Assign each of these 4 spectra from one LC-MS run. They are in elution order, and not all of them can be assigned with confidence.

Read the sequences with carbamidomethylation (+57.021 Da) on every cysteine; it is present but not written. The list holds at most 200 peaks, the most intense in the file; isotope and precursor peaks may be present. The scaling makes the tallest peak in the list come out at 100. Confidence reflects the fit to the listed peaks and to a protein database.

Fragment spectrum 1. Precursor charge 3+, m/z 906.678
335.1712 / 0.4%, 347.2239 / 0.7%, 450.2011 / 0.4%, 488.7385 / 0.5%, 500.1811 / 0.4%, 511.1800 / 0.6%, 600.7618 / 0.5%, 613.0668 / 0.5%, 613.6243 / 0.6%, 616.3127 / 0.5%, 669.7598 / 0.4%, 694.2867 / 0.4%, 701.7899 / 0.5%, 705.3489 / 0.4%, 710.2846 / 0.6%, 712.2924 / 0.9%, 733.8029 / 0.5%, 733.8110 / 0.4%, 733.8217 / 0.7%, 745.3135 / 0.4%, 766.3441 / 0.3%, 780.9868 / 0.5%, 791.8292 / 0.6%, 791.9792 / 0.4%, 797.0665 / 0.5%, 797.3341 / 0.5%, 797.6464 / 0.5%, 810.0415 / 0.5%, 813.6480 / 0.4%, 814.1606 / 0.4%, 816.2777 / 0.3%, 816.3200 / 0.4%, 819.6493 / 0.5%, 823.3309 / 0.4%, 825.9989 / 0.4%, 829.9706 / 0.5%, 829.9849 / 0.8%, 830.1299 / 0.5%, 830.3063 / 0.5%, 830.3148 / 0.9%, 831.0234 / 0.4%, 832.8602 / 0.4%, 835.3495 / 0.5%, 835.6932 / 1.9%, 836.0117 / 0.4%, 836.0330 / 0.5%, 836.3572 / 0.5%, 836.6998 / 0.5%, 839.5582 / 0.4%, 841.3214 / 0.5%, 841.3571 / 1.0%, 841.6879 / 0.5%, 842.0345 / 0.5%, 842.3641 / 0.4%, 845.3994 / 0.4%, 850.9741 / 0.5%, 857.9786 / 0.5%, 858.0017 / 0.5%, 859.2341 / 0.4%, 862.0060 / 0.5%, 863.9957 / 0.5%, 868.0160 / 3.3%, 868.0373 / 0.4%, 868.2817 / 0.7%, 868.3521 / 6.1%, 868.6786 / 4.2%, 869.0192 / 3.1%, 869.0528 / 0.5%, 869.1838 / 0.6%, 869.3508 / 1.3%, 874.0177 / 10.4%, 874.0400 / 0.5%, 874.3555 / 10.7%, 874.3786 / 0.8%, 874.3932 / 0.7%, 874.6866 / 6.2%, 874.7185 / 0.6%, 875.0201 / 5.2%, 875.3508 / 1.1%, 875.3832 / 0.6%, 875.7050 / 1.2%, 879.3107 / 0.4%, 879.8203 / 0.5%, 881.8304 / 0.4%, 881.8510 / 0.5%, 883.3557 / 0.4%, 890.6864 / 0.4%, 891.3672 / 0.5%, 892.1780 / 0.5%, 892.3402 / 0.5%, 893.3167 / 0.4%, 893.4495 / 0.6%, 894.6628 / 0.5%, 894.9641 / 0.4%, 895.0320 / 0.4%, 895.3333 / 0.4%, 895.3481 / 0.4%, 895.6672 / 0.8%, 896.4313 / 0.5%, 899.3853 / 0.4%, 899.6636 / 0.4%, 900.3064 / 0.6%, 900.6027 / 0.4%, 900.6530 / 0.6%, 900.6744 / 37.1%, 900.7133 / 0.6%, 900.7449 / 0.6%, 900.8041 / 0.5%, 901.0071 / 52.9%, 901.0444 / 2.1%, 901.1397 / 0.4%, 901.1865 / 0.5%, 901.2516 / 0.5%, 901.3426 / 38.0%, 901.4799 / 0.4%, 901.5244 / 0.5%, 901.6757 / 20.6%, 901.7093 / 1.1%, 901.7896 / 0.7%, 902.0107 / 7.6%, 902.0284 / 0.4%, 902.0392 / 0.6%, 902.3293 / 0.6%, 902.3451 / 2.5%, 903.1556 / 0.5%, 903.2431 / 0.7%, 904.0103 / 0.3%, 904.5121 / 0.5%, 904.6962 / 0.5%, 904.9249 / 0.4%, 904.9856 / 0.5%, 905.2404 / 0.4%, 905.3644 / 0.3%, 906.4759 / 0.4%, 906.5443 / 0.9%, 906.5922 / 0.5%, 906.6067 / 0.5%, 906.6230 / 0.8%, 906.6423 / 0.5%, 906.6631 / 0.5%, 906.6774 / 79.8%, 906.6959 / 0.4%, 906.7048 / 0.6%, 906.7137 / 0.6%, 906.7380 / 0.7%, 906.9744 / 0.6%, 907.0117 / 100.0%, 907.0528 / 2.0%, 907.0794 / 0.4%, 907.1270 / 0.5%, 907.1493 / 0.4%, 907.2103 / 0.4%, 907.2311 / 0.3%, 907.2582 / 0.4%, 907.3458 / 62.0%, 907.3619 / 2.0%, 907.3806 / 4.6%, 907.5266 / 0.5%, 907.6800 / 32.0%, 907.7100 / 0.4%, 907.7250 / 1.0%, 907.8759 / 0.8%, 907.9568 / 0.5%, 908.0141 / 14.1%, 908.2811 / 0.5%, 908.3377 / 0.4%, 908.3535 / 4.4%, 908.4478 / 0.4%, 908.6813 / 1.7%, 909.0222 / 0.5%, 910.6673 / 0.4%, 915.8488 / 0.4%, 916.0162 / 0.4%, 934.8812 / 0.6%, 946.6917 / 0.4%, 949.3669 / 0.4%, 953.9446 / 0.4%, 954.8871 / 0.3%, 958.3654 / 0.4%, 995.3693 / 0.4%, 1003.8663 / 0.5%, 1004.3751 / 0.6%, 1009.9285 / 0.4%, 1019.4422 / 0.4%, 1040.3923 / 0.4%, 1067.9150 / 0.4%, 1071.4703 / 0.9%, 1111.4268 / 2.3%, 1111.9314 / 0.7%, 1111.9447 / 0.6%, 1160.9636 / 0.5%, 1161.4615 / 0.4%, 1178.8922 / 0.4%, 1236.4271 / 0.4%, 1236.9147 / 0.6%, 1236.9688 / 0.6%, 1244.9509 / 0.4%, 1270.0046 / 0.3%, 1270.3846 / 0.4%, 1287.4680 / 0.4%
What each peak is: 347.22 [y3+ +VTK]; 705.35 [y6+ +NED]; 1071.47 [y9+ +KAS(+79.97)]; 600.76 [y10++ +E]; 733.81 [y12++ +HE]; 881.83 [y14++ +T(+79.97)D]; 1003.87 [y16++ +ED]; 1067.92 [y17++ +K]; 1111.43 [y18++ +S]; 1160.96 [y19++ +V]; 712.29 [b6+]; 841.32 [b7+ +E]; 845.40 [y8-H3PO4+]; 954.89 [y16-H3PO4++]; 694.29 [b6-H2O+]; 823.33 [b7-H2O+]; 879.31 [b14-H2O++]; 958.37 [b16-H3PO4++]; 874.02 [precursor-H3PO4+++]; 900.67 [precursor-H2O+++]; 906.68 [precursor+++]; 511.18 [DHEE internal]; 874.36 [precursor-H3PO4+++ 13C]; 874.69 [precursor-H3PO4+++ 13C2]; 875.02 [precursor-H3PO4+++ 13C3]; 879.82 [b14-H2O++ 13C]; 1004.38 [y16++ 13C]; 1111.93 [y18++ 13C]; 1161.46 [y19++ 13C]
Peptide call: ETS(+79.97)VSKEDT(+79.97)DHEEKAS(+79.97)NEDVTK, 20%; alternatively ET(+79.97)SVSKEDT(+79.97)DHEEKAS(+79.97)NEDVTK, 10%; alternatively ETS(+79.97)VS(+79.97)KEDTDHEEKAS(+79.97)NEDVTK, 10%; alternatively ET(+79.97)SVS(+79.97)KEDTDHEEKAS(+79.97)NEDVTK, 5%
Neutral mass: 2717.012 Da

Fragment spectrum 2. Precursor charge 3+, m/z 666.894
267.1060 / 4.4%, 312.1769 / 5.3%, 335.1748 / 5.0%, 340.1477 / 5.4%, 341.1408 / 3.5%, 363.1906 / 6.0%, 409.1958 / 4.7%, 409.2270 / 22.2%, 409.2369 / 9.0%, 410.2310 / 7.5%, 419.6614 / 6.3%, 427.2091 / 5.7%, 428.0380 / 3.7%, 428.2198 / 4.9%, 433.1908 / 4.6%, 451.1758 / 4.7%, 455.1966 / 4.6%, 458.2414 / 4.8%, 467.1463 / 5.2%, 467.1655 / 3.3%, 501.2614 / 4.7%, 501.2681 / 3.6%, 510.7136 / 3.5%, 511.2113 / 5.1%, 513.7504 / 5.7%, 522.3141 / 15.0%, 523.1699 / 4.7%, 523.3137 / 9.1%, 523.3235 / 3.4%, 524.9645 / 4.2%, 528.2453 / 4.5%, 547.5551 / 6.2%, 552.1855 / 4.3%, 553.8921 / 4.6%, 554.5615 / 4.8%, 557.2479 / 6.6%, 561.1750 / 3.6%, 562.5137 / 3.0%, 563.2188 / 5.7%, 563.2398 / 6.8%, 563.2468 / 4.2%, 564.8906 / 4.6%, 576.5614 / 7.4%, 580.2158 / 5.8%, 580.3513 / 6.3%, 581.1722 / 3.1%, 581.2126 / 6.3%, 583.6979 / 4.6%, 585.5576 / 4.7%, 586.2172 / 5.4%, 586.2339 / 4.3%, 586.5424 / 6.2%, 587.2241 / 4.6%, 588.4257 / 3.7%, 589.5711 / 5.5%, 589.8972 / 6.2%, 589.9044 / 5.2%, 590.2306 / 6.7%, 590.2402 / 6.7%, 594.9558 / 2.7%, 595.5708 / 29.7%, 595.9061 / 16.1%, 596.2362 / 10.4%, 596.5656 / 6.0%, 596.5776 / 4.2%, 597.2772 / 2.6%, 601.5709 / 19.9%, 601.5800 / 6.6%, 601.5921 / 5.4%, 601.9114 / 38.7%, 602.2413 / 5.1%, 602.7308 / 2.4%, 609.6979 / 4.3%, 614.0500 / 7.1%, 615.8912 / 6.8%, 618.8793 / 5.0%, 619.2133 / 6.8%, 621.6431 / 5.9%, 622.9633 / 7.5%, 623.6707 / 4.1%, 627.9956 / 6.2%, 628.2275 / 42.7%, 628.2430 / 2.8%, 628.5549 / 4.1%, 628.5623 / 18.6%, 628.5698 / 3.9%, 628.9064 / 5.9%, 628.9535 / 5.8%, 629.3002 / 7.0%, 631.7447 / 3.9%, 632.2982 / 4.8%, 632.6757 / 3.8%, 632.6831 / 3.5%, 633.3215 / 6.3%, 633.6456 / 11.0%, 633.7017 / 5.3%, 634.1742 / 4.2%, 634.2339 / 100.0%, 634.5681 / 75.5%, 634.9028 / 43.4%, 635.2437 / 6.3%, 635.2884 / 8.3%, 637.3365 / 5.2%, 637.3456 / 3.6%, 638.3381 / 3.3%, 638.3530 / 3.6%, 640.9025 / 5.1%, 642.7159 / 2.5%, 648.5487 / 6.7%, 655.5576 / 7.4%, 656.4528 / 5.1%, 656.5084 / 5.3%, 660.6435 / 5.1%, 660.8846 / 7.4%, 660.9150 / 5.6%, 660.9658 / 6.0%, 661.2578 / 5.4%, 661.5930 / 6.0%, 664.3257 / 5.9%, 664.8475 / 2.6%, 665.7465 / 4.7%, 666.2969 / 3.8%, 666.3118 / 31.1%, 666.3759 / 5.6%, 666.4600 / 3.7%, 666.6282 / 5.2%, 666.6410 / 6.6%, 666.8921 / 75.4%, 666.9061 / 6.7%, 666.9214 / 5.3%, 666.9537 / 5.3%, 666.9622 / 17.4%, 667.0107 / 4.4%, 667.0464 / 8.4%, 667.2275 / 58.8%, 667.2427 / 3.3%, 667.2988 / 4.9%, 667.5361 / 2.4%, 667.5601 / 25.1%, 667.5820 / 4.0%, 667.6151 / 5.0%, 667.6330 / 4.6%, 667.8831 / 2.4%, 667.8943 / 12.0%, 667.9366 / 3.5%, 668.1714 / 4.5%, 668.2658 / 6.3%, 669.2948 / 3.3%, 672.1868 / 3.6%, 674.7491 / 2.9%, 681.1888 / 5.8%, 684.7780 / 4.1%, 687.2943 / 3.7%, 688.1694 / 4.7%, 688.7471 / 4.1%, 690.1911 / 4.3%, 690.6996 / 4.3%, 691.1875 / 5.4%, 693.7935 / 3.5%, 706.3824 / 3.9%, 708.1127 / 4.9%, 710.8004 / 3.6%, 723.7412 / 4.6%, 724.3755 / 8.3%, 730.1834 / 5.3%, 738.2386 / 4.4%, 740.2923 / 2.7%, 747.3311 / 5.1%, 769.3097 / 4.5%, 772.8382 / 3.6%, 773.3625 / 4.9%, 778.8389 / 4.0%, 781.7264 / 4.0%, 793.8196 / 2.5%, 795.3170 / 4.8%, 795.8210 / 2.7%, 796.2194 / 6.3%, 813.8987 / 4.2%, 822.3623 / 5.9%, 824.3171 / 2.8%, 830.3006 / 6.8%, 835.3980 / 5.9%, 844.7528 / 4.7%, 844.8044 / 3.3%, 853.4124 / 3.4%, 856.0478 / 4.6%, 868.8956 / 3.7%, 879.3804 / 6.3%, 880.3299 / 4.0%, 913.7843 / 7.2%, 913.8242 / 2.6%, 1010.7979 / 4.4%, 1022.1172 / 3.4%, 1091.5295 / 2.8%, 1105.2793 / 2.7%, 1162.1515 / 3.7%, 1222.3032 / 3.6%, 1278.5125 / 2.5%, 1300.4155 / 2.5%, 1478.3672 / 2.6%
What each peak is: 312.18 [y2+ +HR]; 409.23 [y3+ +P]; 522.31 [y4+ +L]; 637.34 [y5+ +D]; 724.38 [y6+ +S]; 853.41 [y7+ +E]; 427.21 [y7++]; 510.71 [y8++ +S(+79.97)]; 835.40 [y7-H2O+]; 602.73 [y10-H3PO4++]; 642.72 [y10-H2O++]; 795.32 [y14-H3PO4++]; 632.68 [b12-H3PO4++]; 690.19 [b13-H3PO4++]; 730.18 [b13-H2O++]; 634.23 [precursor-H3PO4+++]; 660.88 [precursor-H2O+++]; 666.89 [precursor+++]; 410.23 [y3+ 13C]; 523.31 [y4+ 13C]; 634.57 [precursor-H3PO4+++ 13C]; 634.90 [precursor-H3PO4+++ 13C2]; 638.34 [y5+ 13C]; 795.82 [y14-H3PO4++ 13C]
Peptide call: GSS(+79.97)DGRGS(+79.97)DS(+79.97)ESDLPHR, 35%; alternatively GS(+79.97)SDGRGS(+79.97)DS(+79.97)ESDLPHR, 15%; alternatively GS(+79.97)S(+79.97)DGRGS(+79.97)DSESDLPHR, 10%
Neutral mass: 1997.660 Da

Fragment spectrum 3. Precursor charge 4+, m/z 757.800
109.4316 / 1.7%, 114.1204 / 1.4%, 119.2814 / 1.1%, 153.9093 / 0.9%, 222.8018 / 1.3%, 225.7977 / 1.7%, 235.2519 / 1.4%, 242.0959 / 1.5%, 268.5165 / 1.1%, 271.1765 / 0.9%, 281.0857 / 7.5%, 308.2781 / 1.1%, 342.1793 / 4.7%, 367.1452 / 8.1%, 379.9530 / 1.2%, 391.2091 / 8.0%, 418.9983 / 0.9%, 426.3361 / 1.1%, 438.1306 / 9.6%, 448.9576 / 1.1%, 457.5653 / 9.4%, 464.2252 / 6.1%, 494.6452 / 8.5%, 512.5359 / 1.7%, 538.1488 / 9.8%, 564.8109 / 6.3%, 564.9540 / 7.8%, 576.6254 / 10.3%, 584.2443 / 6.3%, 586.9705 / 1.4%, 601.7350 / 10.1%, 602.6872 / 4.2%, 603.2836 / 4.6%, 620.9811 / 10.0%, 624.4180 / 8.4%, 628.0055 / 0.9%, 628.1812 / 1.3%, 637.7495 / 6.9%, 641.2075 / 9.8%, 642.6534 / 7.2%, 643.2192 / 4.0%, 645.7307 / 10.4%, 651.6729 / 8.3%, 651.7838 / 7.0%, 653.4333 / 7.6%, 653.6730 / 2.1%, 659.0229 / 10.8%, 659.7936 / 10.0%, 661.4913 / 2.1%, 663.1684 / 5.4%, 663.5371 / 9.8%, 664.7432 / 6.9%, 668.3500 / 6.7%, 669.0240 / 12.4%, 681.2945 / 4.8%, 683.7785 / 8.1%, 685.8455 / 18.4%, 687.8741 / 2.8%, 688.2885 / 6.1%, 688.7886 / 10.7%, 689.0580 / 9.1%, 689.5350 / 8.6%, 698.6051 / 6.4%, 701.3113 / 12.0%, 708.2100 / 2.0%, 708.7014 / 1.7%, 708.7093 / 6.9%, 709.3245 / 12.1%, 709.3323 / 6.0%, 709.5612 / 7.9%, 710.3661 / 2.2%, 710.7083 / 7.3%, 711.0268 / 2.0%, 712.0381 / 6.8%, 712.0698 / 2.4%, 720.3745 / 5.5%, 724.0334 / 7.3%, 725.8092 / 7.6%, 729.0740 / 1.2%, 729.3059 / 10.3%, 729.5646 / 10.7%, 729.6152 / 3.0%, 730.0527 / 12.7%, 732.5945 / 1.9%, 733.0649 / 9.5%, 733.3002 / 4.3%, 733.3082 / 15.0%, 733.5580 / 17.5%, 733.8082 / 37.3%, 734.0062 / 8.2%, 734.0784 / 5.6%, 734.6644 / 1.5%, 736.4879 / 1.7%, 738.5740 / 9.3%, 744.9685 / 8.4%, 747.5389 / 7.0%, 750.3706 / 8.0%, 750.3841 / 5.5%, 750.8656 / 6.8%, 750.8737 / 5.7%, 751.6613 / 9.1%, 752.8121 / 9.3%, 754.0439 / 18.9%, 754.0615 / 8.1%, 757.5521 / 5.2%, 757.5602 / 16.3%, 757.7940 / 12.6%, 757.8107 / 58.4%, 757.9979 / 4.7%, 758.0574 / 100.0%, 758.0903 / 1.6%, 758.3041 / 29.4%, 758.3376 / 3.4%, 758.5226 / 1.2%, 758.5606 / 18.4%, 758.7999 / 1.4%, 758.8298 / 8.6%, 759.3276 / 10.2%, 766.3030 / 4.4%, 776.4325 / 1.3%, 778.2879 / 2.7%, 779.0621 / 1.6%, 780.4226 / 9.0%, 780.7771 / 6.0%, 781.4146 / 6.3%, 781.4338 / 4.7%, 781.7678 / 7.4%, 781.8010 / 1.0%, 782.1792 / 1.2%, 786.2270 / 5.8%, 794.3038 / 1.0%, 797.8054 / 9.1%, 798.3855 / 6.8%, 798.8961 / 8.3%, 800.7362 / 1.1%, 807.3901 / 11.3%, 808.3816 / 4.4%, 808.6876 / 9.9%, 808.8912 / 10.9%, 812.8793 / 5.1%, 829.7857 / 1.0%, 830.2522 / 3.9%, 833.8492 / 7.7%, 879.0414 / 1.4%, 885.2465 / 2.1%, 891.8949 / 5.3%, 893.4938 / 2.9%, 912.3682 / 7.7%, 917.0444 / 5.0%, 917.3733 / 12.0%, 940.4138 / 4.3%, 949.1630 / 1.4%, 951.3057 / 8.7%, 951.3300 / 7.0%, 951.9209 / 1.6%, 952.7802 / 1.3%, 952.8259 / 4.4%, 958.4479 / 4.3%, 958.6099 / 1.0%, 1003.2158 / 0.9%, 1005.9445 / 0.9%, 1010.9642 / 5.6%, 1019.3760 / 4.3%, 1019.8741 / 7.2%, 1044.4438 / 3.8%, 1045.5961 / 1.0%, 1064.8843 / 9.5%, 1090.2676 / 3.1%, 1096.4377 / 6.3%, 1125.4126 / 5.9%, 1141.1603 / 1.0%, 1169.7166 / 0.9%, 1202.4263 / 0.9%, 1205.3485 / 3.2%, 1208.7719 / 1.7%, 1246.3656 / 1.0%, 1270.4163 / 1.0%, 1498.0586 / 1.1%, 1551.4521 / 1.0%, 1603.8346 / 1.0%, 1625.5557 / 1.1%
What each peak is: no ion series assigned
Peptide call: unidentified
Neutral mass: 3027.171 Da

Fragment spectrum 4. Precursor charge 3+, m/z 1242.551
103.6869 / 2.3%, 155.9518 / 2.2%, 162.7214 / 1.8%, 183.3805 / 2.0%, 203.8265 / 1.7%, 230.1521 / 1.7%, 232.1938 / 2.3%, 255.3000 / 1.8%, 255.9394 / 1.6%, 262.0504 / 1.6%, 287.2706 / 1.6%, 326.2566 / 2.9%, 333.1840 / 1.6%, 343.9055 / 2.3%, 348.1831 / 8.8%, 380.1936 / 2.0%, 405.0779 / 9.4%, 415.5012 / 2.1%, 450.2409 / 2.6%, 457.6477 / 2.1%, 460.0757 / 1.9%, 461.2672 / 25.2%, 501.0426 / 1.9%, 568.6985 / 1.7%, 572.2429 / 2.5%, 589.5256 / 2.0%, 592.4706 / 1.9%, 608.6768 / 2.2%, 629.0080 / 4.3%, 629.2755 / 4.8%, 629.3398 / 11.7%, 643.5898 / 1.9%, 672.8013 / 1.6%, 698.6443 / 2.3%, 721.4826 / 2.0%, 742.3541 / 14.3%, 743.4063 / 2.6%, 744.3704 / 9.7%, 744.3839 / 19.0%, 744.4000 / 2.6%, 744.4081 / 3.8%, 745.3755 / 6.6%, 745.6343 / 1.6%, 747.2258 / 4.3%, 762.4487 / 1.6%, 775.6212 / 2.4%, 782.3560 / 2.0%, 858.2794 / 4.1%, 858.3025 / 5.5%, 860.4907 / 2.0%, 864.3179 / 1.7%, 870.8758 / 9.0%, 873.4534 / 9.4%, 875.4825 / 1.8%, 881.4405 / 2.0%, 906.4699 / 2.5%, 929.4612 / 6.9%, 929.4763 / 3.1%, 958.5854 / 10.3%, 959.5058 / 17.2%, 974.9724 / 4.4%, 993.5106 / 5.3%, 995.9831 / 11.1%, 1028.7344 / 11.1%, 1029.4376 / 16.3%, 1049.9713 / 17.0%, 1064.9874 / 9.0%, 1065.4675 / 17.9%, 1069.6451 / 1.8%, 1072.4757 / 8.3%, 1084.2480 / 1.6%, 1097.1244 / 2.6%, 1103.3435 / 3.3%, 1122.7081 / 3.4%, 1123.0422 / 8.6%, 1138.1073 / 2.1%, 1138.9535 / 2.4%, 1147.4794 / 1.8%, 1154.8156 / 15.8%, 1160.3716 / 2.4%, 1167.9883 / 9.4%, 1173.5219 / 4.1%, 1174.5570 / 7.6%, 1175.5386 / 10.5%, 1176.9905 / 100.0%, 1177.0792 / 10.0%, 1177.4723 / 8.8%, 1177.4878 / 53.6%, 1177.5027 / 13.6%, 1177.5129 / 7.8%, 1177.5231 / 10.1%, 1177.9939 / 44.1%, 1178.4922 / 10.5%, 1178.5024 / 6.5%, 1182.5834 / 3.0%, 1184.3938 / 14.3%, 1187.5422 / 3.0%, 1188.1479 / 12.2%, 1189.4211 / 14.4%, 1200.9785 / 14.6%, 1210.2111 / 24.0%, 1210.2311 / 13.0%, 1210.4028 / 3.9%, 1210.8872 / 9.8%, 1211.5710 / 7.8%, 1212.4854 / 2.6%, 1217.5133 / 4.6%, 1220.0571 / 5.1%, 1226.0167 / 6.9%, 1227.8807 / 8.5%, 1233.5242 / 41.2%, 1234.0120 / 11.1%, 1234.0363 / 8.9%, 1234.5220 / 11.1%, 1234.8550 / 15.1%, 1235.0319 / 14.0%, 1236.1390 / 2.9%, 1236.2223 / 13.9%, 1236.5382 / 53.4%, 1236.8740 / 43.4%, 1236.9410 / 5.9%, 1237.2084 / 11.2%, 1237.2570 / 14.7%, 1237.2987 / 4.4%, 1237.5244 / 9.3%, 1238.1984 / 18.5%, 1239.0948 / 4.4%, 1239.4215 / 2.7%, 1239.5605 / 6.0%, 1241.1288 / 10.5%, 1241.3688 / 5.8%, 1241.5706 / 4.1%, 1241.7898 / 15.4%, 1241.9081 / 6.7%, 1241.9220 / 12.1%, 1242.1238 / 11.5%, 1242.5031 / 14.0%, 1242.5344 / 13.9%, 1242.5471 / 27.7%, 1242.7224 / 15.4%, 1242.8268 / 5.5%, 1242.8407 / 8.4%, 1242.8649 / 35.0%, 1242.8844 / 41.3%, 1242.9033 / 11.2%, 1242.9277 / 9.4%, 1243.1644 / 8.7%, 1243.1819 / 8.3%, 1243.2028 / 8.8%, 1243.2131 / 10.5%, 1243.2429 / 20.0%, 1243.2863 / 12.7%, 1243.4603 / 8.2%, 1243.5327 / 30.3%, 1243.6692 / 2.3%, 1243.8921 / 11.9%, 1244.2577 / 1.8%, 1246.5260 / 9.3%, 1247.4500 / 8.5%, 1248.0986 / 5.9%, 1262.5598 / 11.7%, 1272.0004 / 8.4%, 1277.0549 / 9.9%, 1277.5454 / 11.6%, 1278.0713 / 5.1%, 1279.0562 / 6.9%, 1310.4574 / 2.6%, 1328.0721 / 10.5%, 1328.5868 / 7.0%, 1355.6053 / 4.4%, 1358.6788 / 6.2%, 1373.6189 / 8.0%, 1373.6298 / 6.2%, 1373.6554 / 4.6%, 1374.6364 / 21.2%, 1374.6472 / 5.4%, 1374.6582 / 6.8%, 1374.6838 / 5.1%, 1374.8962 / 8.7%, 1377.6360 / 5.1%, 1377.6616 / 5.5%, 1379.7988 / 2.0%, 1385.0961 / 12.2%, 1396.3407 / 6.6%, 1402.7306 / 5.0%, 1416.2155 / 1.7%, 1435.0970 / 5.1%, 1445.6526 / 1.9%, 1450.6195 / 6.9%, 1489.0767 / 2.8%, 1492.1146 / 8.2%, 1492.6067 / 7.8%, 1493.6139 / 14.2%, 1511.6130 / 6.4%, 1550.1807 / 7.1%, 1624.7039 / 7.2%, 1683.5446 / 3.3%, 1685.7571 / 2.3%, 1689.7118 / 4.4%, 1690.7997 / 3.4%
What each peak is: 348.18 [y4+]; 461.27 [y5+ +L]; 744.38 [y8+ +GPE]; 929.46 [y10+ +AN]; 1187.54 [y12+ +EE]; 870.88 [y17++]; 1176.99 [y23++]; 1233.52 [y24++ +L]; 1277.05 [y25++ +S]; 629.28 [b5+]; 742.35 [b6+ +L]; 1072.48 [b9+ +SEN]; 1173.52 [b10+ +T]; 1373.66 [b12+ +SL]; 1167.99 [y23-H2O++]; 1355.61 [b12-H2O+]; 1236.54 [precursor-H2O+++]; 1242.53 [precursor+++]; 1177.49 [y23++ 13C]; 1234.04 [y24++ 13C]; 1236.87 [precursor-H2O+++ 13C]; 1237.21 [precursor-H2O+++ 13C2]; 1277.55 [y25++ 13C]; 1374.65 [b12+ 13C]; 1374.66 [b12+ 13C]
Peptide call: IEEQELSENTSLPAEEAN(+0.98)GSLS(+79.97)EEEANGPELGSGK, 80%; alternatively IEEQELSENTSLPAEEANGSLS(+79.97)EEEANGPELGSGK with an M+1 precursor, 5%
Neutral mass: 3724.631 Da

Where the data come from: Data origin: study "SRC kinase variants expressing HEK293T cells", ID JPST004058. Sample organism: Homo sapiens. Recorded for this sample: strain: HEK293T; material: cell lysate; extract: TiO2 phosphopeptide enrichment; genotype: GFP only (control). Digestion: trypsin.